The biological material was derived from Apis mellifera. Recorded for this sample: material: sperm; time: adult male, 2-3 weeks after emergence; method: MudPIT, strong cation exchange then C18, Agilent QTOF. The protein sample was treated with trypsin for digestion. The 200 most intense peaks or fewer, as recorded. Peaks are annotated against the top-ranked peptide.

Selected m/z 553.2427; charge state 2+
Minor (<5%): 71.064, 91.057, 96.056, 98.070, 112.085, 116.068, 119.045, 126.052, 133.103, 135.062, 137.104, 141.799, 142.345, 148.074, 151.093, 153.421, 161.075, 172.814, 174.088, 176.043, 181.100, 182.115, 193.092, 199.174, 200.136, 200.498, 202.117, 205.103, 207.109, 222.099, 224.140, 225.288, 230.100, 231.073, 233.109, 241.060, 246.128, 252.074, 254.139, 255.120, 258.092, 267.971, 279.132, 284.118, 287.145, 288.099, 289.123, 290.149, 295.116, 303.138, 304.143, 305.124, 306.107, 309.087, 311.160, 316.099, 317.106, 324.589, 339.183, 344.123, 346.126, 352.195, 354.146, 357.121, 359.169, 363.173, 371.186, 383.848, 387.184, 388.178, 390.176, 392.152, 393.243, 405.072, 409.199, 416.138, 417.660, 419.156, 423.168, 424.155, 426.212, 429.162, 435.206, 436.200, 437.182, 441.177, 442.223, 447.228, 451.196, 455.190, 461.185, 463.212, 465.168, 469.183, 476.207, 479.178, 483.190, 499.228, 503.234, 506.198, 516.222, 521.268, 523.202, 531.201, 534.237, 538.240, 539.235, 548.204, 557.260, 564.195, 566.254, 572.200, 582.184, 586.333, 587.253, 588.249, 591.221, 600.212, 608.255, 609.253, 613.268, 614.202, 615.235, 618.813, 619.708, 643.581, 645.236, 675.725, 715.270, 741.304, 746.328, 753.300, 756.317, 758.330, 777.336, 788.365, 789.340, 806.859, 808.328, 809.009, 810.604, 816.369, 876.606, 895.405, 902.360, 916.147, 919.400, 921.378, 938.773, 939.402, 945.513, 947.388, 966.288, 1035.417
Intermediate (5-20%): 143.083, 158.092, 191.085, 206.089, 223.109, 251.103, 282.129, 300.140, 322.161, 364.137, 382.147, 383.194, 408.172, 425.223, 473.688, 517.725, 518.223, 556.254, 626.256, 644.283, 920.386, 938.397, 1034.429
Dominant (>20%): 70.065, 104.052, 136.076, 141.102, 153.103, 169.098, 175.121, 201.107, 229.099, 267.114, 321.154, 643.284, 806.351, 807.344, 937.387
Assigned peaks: {"70.065": "imm P", "104.052": "imm M", "112.085": "imm R-NH3", "136.076": "imm Y", "141.102": "a2", "158.092": "y1-NH3", "169.098": "b2", "175.121": "y1", "201.107": "int(PM-CO)", "223.109": "int(YS-CO)", "229.099": "int(PM)", "230.100": "int(PM) 13C", "251.103": "int(YS)", "267.114": "int(MY-CO)", "282.129": "b3-H2O", "288.099": "int(SMS-H2O)", "295.116": "int(MY)", "300.140": "b3", "306.107": "int(SMS)", "321.154": "y2-NH3", "322.161": "y2-NH3 13C", "364.137": "int(MYS-H2O)", "382.147": "int(MYS)", "408.172": "y3-NH3", "425.223": "y3", "435.206": "a4", "463.212": "b4", "469.183": "y7++", "517.725": "y8++", "518.223": "y8++ 13C", "538.240": "y4-H2O", "539.235": "y4-NH3", "556.254": "y4", "557.260": "y4 13C", "626.256": "y5-NH3", "643.284": "y5", "644.283": "y5 13C", "788.365": "y6-H2O", "789.340": "y6-NH3", "806.351": "y6", "807.344": "y6 13C", "919.400": "y7-H2O", "920.386": "y7-NH3", "921.378": "y7-NH3 13C", "937.387": "y7", "938.397": "y7 13C", "939.402": "y7 13C2", "1034.429": "y8", "1035.417": "y8 13C"}
Candidates:
  APMYSMSYR: 0.99
PTMs: none
Chemical formula: C48H72N12O14S2
Precursor error: -2.2 ppm
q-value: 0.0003
Protein match: Outer dense fiber protein 3-B (LOC725444, A0A7M7MW81)
Order not shown by the fragments: S7-Y8